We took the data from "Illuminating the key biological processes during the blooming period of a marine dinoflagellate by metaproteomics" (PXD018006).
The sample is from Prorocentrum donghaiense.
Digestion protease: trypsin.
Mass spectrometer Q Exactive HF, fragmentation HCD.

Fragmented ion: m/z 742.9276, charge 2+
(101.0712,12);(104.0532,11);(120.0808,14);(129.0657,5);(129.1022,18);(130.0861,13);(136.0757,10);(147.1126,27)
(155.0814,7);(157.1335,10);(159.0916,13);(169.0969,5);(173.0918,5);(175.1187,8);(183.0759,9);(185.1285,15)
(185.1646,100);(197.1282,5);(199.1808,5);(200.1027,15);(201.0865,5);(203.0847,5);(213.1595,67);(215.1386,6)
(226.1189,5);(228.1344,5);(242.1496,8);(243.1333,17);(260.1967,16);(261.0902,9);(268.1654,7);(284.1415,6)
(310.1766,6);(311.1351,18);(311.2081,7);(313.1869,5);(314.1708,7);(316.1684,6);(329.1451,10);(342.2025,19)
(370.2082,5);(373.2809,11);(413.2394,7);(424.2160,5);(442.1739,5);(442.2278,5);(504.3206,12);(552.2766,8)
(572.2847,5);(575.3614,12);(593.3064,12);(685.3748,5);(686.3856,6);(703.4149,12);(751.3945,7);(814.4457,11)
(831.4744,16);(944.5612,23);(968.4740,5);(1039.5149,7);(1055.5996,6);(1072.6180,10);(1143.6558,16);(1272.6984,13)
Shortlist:
  VLEAQLQQAMLLK | 99%
PTMs: none | Chemical formula: C66H117N17O19S | Calculated monoisotopic mass: 1483.8432 Da | Intensity explained: 74% | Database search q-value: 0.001 | Stretches of unproven order: V1-L2
Marked peaks: 147.1126 [y1], 260.1967 [y2], 373.2809 [y3], 504.3206 [y4], 575.3614 [y5], 703.4149 [y6], 831.4744 [y7], 944.5612 [y8], 1072.6180 [y9], 1143.6558 [y10], 1272.6984 [y11], 213.1595 [b2], 342.2025 [b3], 413.2394 [b4], 129.1022 [y1-H2O], 130.0861 [y1-NH3], 686.3856 [y6-NH3], 814.4457 [y7-NH3], 1055.5996 [y9-NH3], 185.1646 [a2], 173.0918 [int EA-CO], 183.0759 [int EA-H2O], 200.1027 [int AQ], 201.0865 [int EA], 203.0847 [int AM], 215.1386 [int LE-CO], 242.1496 [int QL], 243.1333 [int LE], 311.1351 [int EAQ-H2O], 313.1869 [int AQL], 314.1708 [int LEA], 316.1684 [int AML], 329.1451 [int EAQ], 370.2082 [int QLQ], 442.2278 [int LEAQ], 101.0712 [Imm-Q], 104.0532 [Imm-M]